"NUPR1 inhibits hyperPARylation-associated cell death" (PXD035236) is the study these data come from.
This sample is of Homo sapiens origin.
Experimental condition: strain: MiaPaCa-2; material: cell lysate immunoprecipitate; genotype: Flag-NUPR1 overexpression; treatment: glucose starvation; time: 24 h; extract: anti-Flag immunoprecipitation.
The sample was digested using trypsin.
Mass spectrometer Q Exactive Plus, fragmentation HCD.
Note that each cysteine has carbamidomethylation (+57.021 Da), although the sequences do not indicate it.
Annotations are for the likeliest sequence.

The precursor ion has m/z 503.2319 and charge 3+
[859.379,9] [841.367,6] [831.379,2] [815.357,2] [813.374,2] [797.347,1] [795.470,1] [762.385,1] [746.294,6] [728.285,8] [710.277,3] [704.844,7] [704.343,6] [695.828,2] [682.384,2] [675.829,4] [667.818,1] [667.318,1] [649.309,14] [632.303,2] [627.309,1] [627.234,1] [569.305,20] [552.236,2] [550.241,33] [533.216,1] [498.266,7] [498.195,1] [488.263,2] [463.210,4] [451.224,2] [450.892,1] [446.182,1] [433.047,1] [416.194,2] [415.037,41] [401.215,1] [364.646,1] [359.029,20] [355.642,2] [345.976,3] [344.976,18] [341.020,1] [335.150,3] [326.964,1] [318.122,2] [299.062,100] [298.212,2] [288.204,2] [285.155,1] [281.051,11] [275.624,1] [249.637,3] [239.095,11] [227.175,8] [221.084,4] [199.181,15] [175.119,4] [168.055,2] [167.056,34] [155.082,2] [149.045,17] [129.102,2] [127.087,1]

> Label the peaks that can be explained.
550.241 y4
649.309 y5
859.379 b7
728.285 b6-H2O
841.367 b7-H2O
746.294 b6
463.210 y3
175.119 y1
335.150 y2
831.379 a7
632.303 y10++
318.122 y2-NH3
498.195 b4-H2O
275.624 y4++
364.646 b6-H2O++
533.216 y4-NH3
627.234 b5-H2O
446.182 y3-NH3

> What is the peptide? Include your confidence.
EDDRETLVSQCR
Posterior probability: 99%